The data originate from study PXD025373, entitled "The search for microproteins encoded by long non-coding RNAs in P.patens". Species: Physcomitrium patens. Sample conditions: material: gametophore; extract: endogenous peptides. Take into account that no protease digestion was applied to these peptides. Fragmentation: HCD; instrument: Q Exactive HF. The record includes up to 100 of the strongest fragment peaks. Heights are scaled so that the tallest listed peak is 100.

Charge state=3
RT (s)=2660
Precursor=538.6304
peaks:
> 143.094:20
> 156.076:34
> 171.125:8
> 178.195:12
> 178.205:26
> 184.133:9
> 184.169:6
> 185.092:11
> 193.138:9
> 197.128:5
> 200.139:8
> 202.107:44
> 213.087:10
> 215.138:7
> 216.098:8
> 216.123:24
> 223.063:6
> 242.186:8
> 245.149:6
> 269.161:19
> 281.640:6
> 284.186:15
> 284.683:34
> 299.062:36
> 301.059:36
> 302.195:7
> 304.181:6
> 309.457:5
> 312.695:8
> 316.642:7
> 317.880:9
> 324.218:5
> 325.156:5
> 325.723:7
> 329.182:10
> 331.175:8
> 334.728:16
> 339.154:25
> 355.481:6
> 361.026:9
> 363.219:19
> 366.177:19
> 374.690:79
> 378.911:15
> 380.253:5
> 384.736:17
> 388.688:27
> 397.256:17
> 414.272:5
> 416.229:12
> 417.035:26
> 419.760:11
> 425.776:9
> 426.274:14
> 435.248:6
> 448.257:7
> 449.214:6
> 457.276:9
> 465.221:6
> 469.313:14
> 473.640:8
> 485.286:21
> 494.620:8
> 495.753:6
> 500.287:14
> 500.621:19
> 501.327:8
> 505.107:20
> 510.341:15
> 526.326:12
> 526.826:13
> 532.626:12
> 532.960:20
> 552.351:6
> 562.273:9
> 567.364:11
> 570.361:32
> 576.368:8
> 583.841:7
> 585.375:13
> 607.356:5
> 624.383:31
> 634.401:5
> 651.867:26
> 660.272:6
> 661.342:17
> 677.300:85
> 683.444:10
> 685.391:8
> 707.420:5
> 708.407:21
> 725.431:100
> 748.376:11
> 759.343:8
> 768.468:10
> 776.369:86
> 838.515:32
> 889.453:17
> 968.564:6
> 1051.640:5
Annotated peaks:
156.076,y(1)+ +H
269.161,y(2)+ +I
397.256,y(3)+ +K
510.341,y(4)+ +L
624.383,y(5)+ +N
312.695,y(5)++
725.431,y(6)+ +T
363.219,y(6)++
838.515,y(7)+ +L
419.760,y(7)++
651.867,y(11)++
500.287,y(13)+++ +PV
213.087,b(2)+ +DP
449.214,b(4)+ +VH
677.300,b(6)+ +NN
339.154,b(6)++
776.369,b(7)+ +V
388.688,b(7)++
889.453,b(8)+ +L
495.753,b(9)++ +T
607.356,y(5)-NH3+
304.181,y(5)-NH3++
707.420,y(6)-H2O+
708.407,y(6)-NH3+
660.272,b(6)-NH3+
759.343,b(7)-NH3+
185.092,a(2)+
748.376,a(7)+
532.626,precursor-H2O+++
532.960,precursor-NH3+++
197.128,int. PV
215.138,int. LT
216.098,int. TN
242.186,int. LK
329.182,int. LTN
457.276,int. TNLK
465.221,int. VHNN
469.313,int. NLKI
562.273,int. PVHNN
661.342,int. PVHNNV
500.621,y(13)+++ 13C
Proposed peptide: DPVHNNVLTNLKIH
Est. probability: 0.99
Modifications: none; Formula: C71H116N22O21; Monoisotopic mass: 1612.8685 Da; Error: +0.5 ppm; Intensity explained: 50%; Bonds covered: 12 of 13; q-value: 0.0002; Precursor neutral mass: 1612.869 Da